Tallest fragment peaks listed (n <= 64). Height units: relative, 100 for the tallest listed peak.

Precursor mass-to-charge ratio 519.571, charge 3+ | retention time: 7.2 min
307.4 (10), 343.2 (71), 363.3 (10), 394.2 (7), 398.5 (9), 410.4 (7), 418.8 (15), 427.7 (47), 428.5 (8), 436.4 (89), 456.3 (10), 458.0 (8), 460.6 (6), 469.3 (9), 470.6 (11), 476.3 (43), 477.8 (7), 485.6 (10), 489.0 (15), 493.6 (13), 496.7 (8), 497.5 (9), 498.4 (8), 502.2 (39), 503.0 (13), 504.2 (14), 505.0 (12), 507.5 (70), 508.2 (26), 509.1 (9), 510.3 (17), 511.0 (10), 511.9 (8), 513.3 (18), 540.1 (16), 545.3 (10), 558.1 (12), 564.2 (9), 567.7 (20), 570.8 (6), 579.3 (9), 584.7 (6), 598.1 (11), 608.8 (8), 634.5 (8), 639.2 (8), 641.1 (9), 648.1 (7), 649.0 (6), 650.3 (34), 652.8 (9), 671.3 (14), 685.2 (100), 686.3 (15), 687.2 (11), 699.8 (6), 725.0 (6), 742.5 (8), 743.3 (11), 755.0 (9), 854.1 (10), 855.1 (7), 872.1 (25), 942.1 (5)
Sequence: [Acetyl]-SQNDQQEPQGQQK (confidence 90%)
Chemical formula: C61H97N21O27 | Taxon: Trichococcus patagoniensis | Residues whose order the peaks leave open: S1-Q2, N3-Q6, P8-K13
Peak annotations: 343.2 y(6) 2+; 363.3 b(6)-H2O 2+; 427.7 b(7)-H2O 2+; 436.4 b(7) 2+; 476.3 b(8)-H2O 2+; 650.3 y(11) 2+; 685.2 y(6); 686.3 y(6) isotope; 743.3 b(6)

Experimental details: This one is from Trichococcus patagoniensis. Sample details: strain: DSM 18806T; material: cells; treatment: growth at 0 °C; extract: French press lysate, in-gel tryptic digest; fraction: gel slice b. Digestion was done with trypsin. Spectra were acquired by CID fragmentation; the instrument was LTQ Orbitrap. Fragment tolerance: 0.5 m/z.